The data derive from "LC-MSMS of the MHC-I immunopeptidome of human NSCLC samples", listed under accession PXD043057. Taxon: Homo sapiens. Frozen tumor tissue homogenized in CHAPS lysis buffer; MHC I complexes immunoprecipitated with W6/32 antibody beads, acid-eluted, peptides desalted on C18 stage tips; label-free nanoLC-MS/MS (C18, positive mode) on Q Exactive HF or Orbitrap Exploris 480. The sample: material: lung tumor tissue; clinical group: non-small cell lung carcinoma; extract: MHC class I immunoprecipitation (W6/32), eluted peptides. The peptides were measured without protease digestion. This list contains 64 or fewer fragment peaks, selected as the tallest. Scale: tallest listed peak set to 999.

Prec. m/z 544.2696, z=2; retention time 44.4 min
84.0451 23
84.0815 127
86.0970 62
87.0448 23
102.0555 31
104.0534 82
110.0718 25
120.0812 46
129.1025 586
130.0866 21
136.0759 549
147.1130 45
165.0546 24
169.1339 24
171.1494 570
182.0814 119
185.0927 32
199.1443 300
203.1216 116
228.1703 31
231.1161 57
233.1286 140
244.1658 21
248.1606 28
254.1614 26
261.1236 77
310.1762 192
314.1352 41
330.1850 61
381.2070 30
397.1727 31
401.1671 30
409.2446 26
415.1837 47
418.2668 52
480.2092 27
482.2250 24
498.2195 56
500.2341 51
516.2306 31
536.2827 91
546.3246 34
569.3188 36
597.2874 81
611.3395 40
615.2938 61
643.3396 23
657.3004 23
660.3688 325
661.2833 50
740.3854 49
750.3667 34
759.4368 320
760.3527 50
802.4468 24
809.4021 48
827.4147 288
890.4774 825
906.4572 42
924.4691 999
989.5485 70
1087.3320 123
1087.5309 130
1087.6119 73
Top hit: YPSETTVKY
Estimated probability: 0.99
Modified residues: none
Chemical formula: C50H74N10O17
Theoretical neutral mass: 1086.5233 Da
Error: +1.2 ppm
Matched intensity: 40%
Bonds covered: 7 of 8
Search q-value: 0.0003
Source protein: Laminin subunit gamma-1 (LAMC1, P11047)
Position in protein: 615-623
Taxon: Homo sapiens
Residues whose order the peaks leave open: none
Annotated peaks:
  84.05 imm(E-H2O)
  84.08 imm(K-NH3)
  102.06 imm(E)
  136.08 imm(Y)
  182.08 y1
  233.13 a2
  261.12 b2
  310.18 y2
  314.14 PSE internal
  409.24 y3
  415.18 PSET internal
  516.23 PSETT internal
  611.34 y5
  661.28 b6-H2O
  740.39 y6
  760.35 b7-H2O
  809.40 y7-H2O
  827.41 y7
  906.46 b8
  924.47 y8
  1087.53 precursor
Probably mixed in: VVMVNQGLTK [z=2] - y1 147.11, b2 199.14, y2 248.16, b3 330.19, y4 418.27, y5 546.32, y6 660.37, y7 759.44, y8 890.48, y9 989.55